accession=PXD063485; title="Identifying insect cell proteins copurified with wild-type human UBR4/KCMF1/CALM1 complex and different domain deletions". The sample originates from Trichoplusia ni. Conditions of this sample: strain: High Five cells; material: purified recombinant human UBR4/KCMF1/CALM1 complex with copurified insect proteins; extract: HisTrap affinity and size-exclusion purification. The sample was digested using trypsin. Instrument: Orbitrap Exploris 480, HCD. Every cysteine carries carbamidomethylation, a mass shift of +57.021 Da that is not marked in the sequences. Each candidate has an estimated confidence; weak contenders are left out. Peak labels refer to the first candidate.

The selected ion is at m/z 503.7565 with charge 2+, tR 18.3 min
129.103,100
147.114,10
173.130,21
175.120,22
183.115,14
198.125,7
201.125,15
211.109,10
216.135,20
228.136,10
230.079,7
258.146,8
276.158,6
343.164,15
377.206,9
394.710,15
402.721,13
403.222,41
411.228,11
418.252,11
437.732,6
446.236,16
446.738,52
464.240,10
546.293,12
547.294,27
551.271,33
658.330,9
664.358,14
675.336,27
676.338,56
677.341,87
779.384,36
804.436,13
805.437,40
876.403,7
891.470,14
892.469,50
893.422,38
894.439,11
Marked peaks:
129.103  y1-H2O
147.114  y1
211.109  b2-NH3
228.136  b2
258.146  y2-H2O
276.158  y2
343.164  b3
377.206  y3
464.240  y4
551.271  y5
664.358  y6
779.384  y7
876.403  y8-NH3
893.422  y8
Matches:
#1 INDISSTEK (99%)
Elemental formula: C41H71N11O18
Theoretical neutral mass: 1005.4979 Da
Precursor mass error: +0.6 ppm
Intensity explained: 33%
Cleavages seen: 8 of 8
Source protein: Titin homolog (LOC113500926, A0A7E5WB68)
Species: Trichoplusia ni
Measured neutral mass: 1005.498 Da
Order not shown by the fragments: none